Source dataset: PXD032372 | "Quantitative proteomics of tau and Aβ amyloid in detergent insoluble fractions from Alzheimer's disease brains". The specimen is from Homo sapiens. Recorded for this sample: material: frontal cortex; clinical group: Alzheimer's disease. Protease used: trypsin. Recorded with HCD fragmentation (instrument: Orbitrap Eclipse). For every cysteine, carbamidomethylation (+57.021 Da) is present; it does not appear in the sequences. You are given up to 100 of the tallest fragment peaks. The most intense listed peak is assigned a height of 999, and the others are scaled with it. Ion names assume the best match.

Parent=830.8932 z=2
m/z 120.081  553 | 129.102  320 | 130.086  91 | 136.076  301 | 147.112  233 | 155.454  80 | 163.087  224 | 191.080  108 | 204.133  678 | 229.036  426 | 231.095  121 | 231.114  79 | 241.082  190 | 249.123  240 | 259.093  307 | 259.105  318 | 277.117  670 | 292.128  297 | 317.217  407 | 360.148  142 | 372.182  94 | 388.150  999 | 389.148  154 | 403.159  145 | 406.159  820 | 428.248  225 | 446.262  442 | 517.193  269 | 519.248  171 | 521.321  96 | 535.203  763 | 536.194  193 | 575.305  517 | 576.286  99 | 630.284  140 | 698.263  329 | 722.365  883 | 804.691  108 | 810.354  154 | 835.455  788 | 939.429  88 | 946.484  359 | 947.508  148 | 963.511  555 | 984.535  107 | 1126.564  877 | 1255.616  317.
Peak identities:
b3-H2O	388.150
y8	1126.564
b3	406.159
b4	535.203
b2	277.117
immonium F	120.081
b2-H2O	259.105
y9	1255.616
b4-H2O	517.193
a2	249.123
Potential peptides: {"FEEEFIKMRM(+15.99)ER": "50%", "FEEEFIKM(+15.99)RMER": "35%"}
Source protein: Sorting nexin-9 (SNX9, Q9Y5X1) | Location: 319-330